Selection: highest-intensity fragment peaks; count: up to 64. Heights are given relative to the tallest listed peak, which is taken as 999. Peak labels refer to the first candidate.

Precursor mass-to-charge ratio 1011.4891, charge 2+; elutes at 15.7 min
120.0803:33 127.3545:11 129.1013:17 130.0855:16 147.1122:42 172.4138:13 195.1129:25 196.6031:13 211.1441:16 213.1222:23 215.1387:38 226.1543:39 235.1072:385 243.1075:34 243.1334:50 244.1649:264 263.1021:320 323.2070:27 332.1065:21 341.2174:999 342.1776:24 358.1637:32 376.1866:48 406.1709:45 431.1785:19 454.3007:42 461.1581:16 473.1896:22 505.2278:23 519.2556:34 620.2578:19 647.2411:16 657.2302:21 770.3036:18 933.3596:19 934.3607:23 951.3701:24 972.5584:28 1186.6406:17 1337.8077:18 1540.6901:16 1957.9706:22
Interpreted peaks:
- 341.2174: y3
- 235.1072: a2
- 263.1021: b2
- 244.1649: y2
- 243.1334: int(LE)
- 376.1866: b3
- 406.1709: int(NQY)
- 454.3007: y4
- 147.1122: y1
- 226.1543: y2-H2O
- 215.1387: int(LE-CO)
- 243.1075: int(NQ)
- 519.2556: int(NQYL)
- 120.0803: Imm-F
- 972.5584: y8
- 323.2070: y3-H2O
- 195.1129: int(PP)
- 342.1776: int(VNQ)
- 505.2278: b4
- 473.1896: int(LEDD)
- 332.1065: int(DDT)
- 431.1785: int(DTDV)
- 620.2578: b5
- 1186.6406: y10
- 129.1013: y1-H2O
- 130.0855: y1-NH3
- 211.1441: int(LP)
Best candidate: DFLEDDTDVNQYLLPPK (0.99)
Matched intensity: 90%; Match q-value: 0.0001; Order not fixed by the main ion series: D1-F2, D6-T7, D8-V9, N10-L13

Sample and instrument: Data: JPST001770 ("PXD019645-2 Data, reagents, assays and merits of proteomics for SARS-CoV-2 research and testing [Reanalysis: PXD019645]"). Digestion protease: trypsin. Measurements were performed with Orbitrap Fusion Lumos as the instrument.